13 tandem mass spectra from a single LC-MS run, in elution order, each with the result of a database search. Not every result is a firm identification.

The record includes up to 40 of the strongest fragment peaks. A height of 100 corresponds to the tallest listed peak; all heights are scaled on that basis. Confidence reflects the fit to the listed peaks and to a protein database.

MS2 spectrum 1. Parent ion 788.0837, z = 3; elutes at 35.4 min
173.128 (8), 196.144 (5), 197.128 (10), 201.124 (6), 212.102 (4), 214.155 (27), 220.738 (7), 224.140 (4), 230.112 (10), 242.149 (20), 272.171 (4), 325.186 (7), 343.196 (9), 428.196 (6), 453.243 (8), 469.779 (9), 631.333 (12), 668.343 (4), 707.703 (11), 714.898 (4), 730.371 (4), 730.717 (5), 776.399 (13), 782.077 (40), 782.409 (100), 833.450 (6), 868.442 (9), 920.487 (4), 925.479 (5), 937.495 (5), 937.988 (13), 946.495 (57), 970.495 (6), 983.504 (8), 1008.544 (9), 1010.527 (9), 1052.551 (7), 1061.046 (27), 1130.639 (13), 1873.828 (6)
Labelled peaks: 173.128 internal IS-CO | 201.124 internal IS | 212.102 internal TQ-H2O | 214.155 a2 | 224.140 b2-H2O | 230.112 internal TQ | 242.149 b2 | 272.171 y2 | 325.186 b3-H2O | 343.196 b3 | 453.243 b4-H2O | 469.779 y9^2 | 707.703 y19^3 | 782.077 precursor-H2O^3 | 782.409 precursor-NH3^3 | 833.450 y15^2 | 937.495 y17-H2O^2 | 937.988 y17-NH3^2 | 946.495 y17^2 | 1010.527 y18^2 | 1061.046 y19^2
Top candidate: QLTQPETHFGREPAAAISRPR
Reliability: 90%
Modified residues: none
Molecular formula: C102H164N34O31
Precursor error: -0.4 ppm
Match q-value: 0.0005
Species: Homo sapiens
Precursor neutral mass: 2361.229 Da

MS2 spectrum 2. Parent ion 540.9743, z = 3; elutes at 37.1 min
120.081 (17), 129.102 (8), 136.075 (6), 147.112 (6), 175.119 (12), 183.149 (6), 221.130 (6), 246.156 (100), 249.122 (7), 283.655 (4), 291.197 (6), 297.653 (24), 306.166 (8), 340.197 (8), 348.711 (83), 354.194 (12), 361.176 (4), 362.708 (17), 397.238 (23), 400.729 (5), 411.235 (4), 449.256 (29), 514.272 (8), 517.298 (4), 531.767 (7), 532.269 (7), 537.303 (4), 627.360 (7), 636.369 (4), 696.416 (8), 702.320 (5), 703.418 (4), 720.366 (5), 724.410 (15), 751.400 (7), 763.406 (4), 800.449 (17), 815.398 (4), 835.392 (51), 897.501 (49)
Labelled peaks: 129.102 y1-H2O | 147.112 y1 | 297.653 b5-NH3^2 | 306.166 b5^2 | 340.197 internal KNP | 354.194 b6-NH3^2 | 362.708 b6^2 | 400.729 y8^2 | 411.235 b7^2 | 449.256 y9^2 | 514.272 b4 | 517.298 y5 | 537.303 internal PPSVGV | 696.416 a6 | 724.410 b6 | 800.449 y8 | 897.501 y9
Top candidate: DRKNPLPPSVGVVDK
Reliability: 90%
Modified residues: none
Molecular formula: C71H121N21O22
Precursor error: +1.0 ppm
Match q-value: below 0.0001
Species: Homo sapiens
Precursor neutral mass: 1619.901 Da

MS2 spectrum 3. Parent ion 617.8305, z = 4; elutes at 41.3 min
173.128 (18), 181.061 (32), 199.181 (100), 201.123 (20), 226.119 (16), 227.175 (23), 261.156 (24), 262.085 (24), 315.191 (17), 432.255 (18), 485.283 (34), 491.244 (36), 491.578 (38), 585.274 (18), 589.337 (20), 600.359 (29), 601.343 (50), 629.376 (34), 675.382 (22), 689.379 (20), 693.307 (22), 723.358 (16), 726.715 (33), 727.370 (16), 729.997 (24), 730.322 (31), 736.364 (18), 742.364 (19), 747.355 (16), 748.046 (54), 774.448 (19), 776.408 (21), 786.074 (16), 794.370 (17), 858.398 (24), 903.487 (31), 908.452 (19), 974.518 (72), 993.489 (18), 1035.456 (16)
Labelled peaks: 199.181 a2 | 227.175 b2 | 432.255 y4 | 675.382 y6 | 723.358 y13-NH3^2 | 748.046 y21^3 | 774.448 y7 | 903.487 y8 | 974.518 y9 | 993.489 y18^2
Top candidate: IIGAKDHASIQM(ox)NVAEVDKVTGR
Reliability: 90%
Modified residues: oxidation on M12
Molecular formula: C104H178N32O35S
Precursor error: +3.1 ppm
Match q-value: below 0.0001
Species: Homo sapiens
Precursor neutral mass: 2467.293 Da

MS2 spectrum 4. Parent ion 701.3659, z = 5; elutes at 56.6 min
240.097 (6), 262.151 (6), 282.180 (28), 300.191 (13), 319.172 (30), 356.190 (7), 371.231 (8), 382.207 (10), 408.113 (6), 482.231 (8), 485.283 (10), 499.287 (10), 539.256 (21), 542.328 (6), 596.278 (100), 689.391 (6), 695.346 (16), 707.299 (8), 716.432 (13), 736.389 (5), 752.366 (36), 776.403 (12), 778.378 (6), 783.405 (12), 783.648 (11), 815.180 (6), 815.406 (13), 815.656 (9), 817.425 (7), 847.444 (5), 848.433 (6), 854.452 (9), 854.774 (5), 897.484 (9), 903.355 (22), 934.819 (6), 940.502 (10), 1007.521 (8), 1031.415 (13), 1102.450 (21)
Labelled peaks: 356.190 b3 | 716.432 y6 | 736.389 y18^3 | 897.484 y22^3 | 940.502 y23^3
Top candidate: LNQQAEELQEIHEIQLQEKEQEVAELKQK
Reliability: 60%
Could also be: another sequence or form (confidence 40%)
Precursor neutral mass: 3501.793 Da

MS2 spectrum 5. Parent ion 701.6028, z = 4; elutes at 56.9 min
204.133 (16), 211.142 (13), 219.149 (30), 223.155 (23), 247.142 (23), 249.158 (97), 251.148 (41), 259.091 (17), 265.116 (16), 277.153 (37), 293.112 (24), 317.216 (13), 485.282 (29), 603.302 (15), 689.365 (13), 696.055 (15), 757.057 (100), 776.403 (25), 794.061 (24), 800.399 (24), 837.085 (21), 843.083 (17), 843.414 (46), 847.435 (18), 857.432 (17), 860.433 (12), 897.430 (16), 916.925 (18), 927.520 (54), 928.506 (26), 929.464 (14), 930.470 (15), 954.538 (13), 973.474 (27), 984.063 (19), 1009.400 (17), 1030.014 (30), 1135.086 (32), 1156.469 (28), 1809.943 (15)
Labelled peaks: 211.142 internal PI | 249.158 a2 | 259.091 internal EE | 265.116 internal YE-CO | 277.153 b2 | 293.112 internal YE | 603.302 y5 | 757.057 y20^3 | 843.083 y22^3 | 843.414 y7-NH3 | 860.433 y7 | 897.430 y23^3 | 916.925 y16^2 | 973.474 y17^2 | 1030.014 y18^2 | 1135.086 y20^2
Top candidate: IYEEPIILSREPSASEEEKELGER
Reliability: 90%
Modified residues: none
Molecular formula: C121H195N31O45
Precursor error: -3.6 ppm
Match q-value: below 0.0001
Species: Homo sapiens
Precursor neutral mass: 2802.382 Da

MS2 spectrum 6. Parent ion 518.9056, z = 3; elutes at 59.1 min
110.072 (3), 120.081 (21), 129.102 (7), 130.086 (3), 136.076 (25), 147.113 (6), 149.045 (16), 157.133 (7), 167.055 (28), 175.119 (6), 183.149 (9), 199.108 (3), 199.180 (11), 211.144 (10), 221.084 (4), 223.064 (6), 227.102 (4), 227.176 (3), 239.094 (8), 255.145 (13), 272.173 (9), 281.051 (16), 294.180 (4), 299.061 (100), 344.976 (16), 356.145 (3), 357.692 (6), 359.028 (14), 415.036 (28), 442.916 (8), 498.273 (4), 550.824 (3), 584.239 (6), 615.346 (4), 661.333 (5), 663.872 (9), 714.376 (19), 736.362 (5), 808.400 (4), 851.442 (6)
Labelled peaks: 110.072 H immonium | 120.081 F immonium | 129.102 y1-H2O | 130.086 y1-NH3 | 136.076 Y immonium | 147.113 y1 | 294.180 y2 | 498.273 y4 | 584.239 b6 | 661.333 y5 | 808.400 y6
Top candidate: SSHSNAYFYGFFK
Reliability: 99%
Modified residues: none
Molecular formula: C75H95N17O20
Precursor error: +0.7 ppm
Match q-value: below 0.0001
Species: Homo sapiens
Precursor neutral mass: 1553.695 Da

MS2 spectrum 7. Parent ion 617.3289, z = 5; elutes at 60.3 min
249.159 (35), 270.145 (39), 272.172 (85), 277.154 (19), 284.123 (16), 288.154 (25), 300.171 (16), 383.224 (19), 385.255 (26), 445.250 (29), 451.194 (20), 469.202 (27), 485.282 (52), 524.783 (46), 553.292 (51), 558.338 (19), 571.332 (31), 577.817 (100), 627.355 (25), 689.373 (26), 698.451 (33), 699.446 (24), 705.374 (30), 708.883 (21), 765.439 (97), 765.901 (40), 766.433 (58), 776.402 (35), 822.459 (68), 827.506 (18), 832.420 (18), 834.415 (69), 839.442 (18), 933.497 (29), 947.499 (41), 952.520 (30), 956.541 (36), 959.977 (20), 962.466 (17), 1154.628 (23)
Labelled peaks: 571.332 y5 | 577.817 y10^2 | 627.355 y11^2 | 708.883 y12^2 | 765.901 y13^2 | 839.442 b8 | 952.520 b9 | 959.977 y17^2 | 1154.628 y10
Top candidate: GEWIKPGAIVIDCGINYVPDDKKPNGRK
Reliability: 90%
Modified residues: none
Molecular formula: C138H220N38O40S
Precursor error: +0.4 ppm
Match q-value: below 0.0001
Species: Homo sapiens
Precursor neutral mass: 3081.608 Da

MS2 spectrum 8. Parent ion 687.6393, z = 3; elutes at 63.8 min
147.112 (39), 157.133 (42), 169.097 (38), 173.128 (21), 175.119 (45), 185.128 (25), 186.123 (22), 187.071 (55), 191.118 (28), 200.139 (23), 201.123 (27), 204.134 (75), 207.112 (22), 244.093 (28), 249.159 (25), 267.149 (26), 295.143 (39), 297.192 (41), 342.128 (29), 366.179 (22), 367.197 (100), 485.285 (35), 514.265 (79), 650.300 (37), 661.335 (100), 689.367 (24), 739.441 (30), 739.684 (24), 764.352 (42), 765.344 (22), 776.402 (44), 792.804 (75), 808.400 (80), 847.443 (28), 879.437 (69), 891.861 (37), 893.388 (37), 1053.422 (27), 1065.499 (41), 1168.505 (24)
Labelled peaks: 147.112 y1 | 186.123 y2-H2O | 187.071 internal GE | 204.134 y2 | 244.093 internal NE | 267.149 internal FF-CO | 295.143 internal FF | 366.179 internal AFF | 367.197 y3 | 514.265 y4 | 661.335 y5 | 764.352 b7 | 808.400 y6 | 879.437 y7 | 893.388 b8 | 1053.422 b10 | 1065.499 y9 | 1168.505 y10
Top candidate: KYGETANECGEAFFFYGK
Reliability: 99%
Modified residues: none
Molecular formula: C95H129N21O29S
Precursor error: -1.2 ppm
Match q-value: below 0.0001
Species: Homo sapiens
Precursor neutral mass: 2059.896 Da

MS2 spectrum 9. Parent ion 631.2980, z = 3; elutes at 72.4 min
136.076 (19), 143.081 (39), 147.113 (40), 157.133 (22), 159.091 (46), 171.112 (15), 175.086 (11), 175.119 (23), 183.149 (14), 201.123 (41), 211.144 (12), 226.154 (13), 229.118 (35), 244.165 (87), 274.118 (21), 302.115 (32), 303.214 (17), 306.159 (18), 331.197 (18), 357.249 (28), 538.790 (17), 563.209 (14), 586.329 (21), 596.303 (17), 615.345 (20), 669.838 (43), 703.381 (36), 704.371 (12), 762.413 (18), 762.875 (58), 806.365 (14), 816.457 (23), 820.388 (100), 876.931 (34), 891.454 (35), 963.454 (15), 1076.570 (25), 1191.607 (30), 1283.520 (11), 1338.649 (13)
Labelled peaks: 136.076 Y immonium | 147.113 y1 | 171.112 b2 | 226.154 y2-H2O | 244.165 y2 | 806.365 y7
Top candidate: IGDEYFTFITDCKDPK
Reliability: 90%
Modified residues: none
Molecular formula: C86H126N18O28S
Precursor error: +0.6 ppm
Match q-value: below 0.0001
Species: Homo sapiens
Precursor neutral mass: 1890.872 Da

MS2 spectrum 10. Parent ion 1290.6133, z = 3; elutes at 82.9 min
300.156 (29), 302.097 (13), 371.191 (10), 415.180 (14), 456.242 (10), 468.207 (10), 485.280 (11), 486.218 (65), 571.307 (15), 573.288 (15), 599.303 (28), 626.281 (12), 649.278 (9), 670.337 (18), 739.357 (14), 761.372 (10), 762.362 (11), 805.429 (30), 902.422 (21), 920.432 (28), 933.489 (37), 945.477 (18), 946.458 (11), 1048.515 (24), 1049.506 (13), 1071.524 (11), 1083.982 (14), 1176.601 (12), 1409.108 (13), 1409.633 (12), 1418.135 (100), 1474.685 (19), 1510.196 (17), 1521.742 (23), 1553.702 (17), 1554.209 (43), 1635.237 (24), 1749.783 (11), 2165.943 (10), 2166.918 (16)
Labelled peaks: 300.156 b3 | 302.097 internal DAD | 371.191 b4 | 415.180 internal LDAD | 456.242 internal PTEK | 468.207 b5-H2O | 486.218 b5 | 571.307 a6 | 599.303 b6 | 670.337 y10^2 | 762.362 b7 | 805.429 y6 | 902.422 b9-H2O | 920.432 b9 | 933.489 y7 | 1048.515 y8 | 1176.601 y9
Top candidate: ALDADIYSAIPTEKVDGTCCYVTTYKDQPYLWAR
Reliability: 90%
Modified residues: none
Molecular formula: C174H261N41O55S2
Precursor error: -3.8 ppm
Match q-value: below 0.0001
Species: Homo sapiens
Precursor neutral mass: 3868.818 Da

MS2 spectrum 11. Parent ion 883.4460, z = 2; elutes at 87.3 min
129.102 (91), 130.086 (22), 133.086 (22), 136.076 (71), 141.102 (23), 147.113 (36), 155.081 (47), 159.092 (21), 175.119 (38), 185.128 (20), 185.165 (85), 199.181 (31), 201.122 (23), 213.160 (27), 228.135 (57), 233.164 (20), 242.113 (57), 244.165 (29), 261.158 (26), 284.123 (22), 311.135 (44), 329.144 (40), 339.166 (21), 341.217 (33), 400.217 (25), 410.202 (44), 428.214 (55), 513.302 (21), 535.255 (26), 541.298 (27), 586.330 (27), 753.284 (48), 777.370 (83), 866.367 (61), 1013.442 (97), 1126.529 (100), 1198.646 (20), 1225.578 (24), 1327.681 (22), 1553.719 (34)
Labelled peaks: 129.102 y1-H2O | 130.086 y1-NH3 | 147.113 y1 | 155.081 internal PG | 185.165 a2 | 213.160 b2 | 233.164 internal LF-CO | 242.113 internal PGS | 261.158 internal LF | 329.144 internal PGSS | 428.214 internal PGSSV | 513.302 a6 | 535.255 y4 | 541.298 b6 | 753.284 y6 | 777.370 y14^2 | 866.367 y7 | 1013.442 y8 | 1126.529 y9 | 1553.719 y14
Top candidate: VLPGSSVLFLCDMQEK
Reliability: 99%
Modified residues: none
Molecular formula: C78H128N18O24S2
Precursor error: -0.9 ppm
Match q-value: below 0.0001
Species: Homo sapiens
Precursor neutral mass: 1764.877 Da

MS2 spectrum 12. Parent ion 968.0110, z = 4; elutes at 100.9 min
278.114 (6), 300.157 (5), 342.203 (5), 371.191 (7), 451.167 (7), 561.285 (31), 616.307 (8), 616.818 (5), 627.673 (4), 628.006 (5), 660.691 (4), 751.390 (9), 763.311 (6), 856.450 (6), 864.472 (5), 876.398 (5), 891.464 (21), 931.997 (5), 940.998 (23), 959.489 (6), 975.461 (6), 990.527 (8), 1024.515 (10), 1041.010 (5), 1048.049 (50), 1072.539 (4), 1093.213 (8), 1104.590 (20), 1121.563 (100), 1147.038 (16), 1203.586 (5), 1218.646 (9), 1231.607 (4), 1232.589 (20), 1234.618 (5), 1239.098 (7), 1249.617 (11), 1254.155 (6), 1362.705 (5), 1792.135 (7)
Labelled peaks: 278.114 internal NY | 300.157 internal IDA | 342.203 internal DLI | 371.191 b4-H2O | 561.285 y10^2 | 616.307 y11-H2O^2 | 627.673 b18^3 | 628.006 b18^3 iso1 | 660.691 b19^3 | 751.390 y6 | 864.472 y7 | 891.464 b17^2 | 931.997 b18-H2O^2 | 940.998 b18^2 | 990.527 b19^2 | 1024.515 y9 | 1048.049 b20^2 | 1104.590 b21^2 | 1121.563 y10 | 1218.646 b23^2 | 1231.607 y11-H2O | 1232.589 y11-NH3 | 1249.617 y11 | 1254.155 b24^2 | 1362.705 y12
Top candidate: STSIQSFKDKTISSSLAVVDLIDAIQPGCINYDLVK
Reliability: 90%
Modified residues: none
Molecular formula: C171H282N42O57S
Precursor error: -0.8 ppm
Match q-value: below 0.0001
Species: Homo sapiens
Precursor neutral mass: 3868.015 Da

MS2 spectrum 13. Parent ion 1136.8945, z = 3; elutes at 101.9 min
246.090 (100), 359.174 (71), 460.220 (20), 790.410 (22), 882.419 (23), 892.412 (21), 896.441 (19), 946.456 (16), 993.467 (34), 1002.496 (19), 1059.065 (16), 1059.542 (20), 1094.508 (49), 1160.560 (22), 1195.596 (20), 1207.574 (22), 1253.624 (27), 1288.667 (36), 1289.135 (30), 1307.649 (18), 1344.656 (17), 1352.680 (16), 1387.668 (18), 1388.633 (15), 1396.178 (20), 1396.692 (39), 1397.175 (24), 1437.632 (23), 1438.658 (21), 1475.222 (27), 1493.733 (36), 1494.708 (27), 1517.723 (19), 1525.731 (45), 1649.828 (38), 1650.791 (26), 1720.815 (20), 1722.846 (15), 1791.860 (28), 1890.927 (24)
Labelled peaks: 246.090 b2 | 359.174 b3 | 460.220 b4 | 790.410 y7 | 896.441 y18^2 | 1059.065 y21^2 | 1288.667 y26^2 | 1307.649 y12 | 1352.680 y27^2 | 1387.668 y28-NH3^2 | 1388.633 b14-NH3 | 1396.178 y28^2 | 1475.222 y30^2 | 1493.733 y14 | 1494.708 b31-NH3^2 | 1525.731 y31^2 | 1649.828 y16 | 1791.860 y18 | 1890.927 y19
Top candidate: NMITGTSQADCAVLIVAAGVGEFEAGISKNGQTR
Reliability: 90%
Modified residues: none
Molecular formula: C143H238N42O50S2
Precursor error: -5.8 ppm
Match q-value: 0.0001
Precursor neutral mass: 3407.662 Da

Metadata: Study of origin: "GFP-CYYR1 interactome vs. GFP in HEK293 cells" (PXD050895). The sample was obtained from Homo sapiens. Experimental condition: strain: HEK293; material: cell lysate; extract: GFP-Trap affinity pull-down. The proteins underwent trypsin digestion. These are HCD spectra acquired on Q Exactive HF-X.